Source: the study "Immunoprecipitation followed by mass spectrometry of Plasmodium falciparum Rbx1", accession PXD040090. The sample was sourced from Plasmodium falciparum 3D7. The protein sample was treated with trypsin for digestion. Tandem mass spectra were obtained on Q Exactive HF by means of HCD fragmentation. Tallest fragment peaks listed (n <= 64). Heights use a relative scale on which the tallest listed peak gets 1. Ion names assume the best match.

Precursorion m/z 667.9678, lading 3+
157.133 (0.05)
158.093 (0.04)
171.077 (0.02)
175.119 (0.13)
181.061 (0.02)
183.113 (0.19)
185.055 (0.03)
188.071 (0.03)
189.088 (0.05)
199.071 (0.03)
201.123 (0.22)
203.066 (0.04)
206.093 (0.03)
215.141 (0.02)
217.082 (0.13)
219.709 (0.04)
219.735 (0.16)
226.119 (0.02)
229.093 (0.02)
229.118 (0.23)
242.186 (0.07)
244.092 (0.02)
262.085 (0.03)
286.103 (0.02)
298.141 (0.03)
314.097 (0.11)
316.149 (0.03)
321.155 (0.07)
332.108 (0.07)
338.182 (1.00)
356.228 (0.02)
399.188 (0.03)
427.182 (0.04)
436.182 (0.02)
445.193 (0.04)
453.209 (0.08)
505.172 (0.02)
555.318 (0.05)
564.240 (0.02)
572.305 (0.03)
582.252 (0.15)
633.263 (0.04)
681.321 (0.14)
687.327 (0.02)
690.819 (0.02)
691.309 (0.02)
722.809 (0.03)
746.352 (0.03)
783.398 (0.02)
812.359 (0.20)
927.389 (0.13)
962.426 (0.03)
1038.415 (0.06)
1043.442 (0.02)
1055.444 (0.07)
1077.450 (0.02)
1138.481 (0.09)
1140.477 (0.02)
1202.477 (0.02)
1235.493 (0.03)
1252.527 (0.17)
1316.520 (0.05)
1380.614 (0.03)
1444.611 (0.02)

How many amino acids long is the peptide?
The peptide is 16 residues long.

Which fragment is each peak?
ion	m/z
y1+	175.119
y2+	338.182
y3+	453.209
y4+	582.252
y5+	681.321
y6+	812.359
y7+	927.389
y8+	1055.444
y9+	1202.477
y10+	1316.520
y11+	1444.611
y11++	722.809
b2+	229.118
b3+	316.149
b4+	445.193
y1-NH3+	158.093
y2-NH3+	321.155
y3-NH3+	436.182
y4-H2O+	564.240
y8-NH3+	1038.415
y9-CH4SO+	1138.481
y10-CH4SO+	1252.527
y11-CH4SO+	1380.614
b3-H2O+	298.141
b4-H2O+	427.182
a2+	201.123
int. DS-H2O	185.055
int. SE-CO	189.088
int. SE-H2O	199.071
int. DS	203.066
int. SE	217.082
int. LK	242.186
int. QD	244.092
int. NM[Oxidation]	262.085
int. DSE-H2O	314.097
int. DSE	332.108
int. LKN	356.228
int. NM[Oxidation]QD	505.172

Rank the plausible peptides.
LDSELKNM[Oxidation]QDMVEDYR
Probability: 0.99

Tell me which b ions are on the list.
b2, b3 and b4.

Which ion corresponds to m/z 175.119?
m/z 175.119 represents y1+, namely the last residue (R), charge 1+.